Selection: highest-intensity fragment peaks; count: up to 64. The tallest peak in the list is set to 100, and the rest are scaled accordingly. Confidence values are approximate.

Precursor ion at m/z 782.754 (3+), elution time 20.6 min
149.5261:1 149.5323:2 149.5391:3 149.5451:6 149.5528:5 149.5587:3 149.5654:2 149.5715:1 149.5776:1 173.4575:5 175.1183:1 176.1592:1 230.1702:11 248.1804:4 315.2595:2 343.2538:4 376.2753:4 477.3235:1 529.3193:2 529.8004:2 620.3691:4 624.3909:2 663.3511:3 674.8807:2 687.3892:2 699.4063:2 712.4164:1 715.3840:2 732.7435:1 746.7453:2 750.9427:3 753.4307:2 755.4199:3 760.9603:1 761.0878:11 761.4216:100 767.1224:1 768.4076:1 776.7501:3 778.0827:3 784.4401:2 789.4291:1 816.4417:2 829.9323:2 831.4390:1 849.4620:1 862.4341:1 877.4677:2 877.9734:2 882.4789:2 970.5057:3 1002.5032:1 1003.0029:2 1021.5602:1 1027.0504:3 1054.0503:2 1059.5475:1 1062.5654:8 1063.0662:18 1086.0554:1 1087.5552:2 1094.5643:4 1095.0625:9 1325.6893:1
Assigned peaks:
376.2753  y1
477.3235  y2
624.3909  y3
753.4307  y4
882.4789  y5
620.3691  y6^2+
816.4417  y10^2+
1002.5032  y14^2+
343.2538  b1
529.3193  b3
715.3840  b5
784.4401  y10-CH4SO^2+
970.5057  y14-CH4SO^2+
315.2595  a1
687.3892  a5
761.4216  prec-CH4SO^3+
776.7501  prec-H2O^3+
230.1702  intact tag
1003.0029  y14^2+ isotope
Peptide: [+229.1629]-LGEGEGSM[+15.9949]TK[+229.1629]EEFTK[+229.1629]
Reliability: fairly confident
Other possibilities: nothing close
Modified residues: a TMT 6/10/11-plex tag on the N-terminus, oxidation on M8, a TMT 6/10/11-plex tag on K10 and a TMT 6/10/11-plex tag on K15; Molecular formula: C93[13C]12H171N20[15N]3O34S; Bond coverage: 9 of 14; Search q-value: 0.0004; From protein: Sorting nexin-6 (SNX6, Q9UNH7); Position in protein: 110-124; Protein's organism: Homo sapiens; Observed mass: 2345.240 Da; Order taken from the database: G2-E3, G4-E5, G6-T9

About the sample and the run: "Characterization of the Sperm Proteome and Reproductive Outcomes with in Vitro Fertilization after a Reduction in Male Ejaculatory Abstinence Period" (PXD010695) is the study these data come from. The sample comes from Homo sapiens. Recorded for this sample: material: sperm from semen; clinical group: normal. Enzyme used for proteolysis: trypsin. How were the spectra acquired? On Orbitrap Fusion, using HCD.